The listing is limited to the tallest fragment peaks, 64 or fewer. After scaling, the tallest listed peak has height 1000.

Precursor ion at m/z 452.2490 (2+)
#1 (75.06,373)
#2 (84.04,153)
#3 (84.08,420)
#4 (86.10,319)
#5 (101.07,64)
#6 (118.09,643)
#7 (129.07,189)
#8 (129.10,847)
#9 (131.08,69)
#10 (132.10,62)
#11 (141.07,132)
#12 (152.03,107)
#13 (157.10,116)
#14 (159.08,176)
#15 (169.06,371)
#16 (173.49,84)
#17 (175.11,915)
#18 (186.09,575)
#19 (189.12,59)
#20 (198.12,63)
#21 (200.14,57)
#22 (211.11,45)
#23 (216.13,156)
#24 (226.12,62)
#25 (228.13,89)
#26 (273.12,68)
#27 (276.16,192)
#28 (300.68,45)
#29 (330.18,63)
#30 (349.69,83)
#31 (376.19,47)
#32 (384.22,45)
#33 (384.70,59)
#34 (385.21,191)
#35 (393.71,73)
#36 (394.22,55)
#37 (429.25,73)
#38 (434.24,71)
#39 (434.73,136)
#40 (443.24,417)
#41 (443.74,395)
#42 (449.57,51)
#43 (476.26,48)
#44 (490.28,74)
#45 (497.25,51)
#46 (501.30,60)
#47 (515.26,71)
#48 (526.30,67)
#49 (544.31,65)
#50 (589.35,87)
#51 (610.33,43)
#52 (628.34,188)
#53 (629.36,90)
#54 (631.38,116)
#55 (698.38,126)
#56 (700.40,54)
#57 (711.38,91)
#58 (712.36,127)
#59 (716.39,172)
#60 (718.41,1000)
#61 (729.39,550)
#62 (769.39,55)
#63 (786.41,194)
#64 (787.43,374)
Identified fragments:
- 84.04: immonium Q-NH3
- 84.08: immonium K-NH3
- 86.10: immonium L/I
- 101.07: immonium Q
- 118.09: y1
- 131.08: internal TG-CO
- 141.07: internal TG-H2O
- 157.10: y2-H2O
- 159.08: internal TG
- 169.06: b2-NH3
- 175.11: y2
- 186.09: b2
- 198.12: internal SK-H2O
- 200.14: internal NL-CO
- 216.13: internal SK
- 228.13: internal NL
- 273.12: b3
- 276.16: y3
- 330.18: internal SKN
- 384.70: b8-H2O^2
- 393.71: b8^2
- 443.24: prec-H2O^2
- 443.74: prec-NH3^2
- 497.25: b5-H2O
- 515.26: b5
- 610.33: b6-H2O
- 628.34: b6
- 631.38: y6
- 700.40: y7-H2O
- 711.38: b7-H2O
- 712.36: b7-NH3
- 718.41: y7
- 729.39: b7
- 769.39: b8-NH3
- 786.41: b8
Candidate: GQSKNLTGV [0.99]
PTMs: none
Elemental formula: C37H66N12O14
Precursor mass error: +1.4 ppm
Source protein: Insulin receptor substrate 2 (IRS2, Q9Y4H2)
Position in protein: 208-216
Neutral mass: 902.483 Da
Stretches of unproven order: G1-Q2, K4-N5
Another precursor seems to contribute: KLSTAQSAV (2+, m/z 452.76): y2 189.12, b5 501.30, b6 629.36, b7 716.39, b8 787.43

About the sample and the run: This one is from Homo sapiens. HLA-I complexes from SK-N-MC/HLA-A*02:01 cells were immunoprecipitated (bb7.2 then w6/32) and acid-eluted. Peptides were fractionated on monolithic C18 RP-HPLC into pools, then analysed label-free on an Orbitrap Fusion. Sample details: run type: fraction series; strain: SK-N-MC expressing HLA-A*02:01; material: cells; health: Ewing sarcoma; treatment: interferon gamma; dose: 100 IU/mL; time: 24 h; extract: HLA class I peptides (bb7.2 immunoprecipitation); fraction: 10. There was no protease digestion in this experiment. Instrument: Orbitrap Fusion, HCD.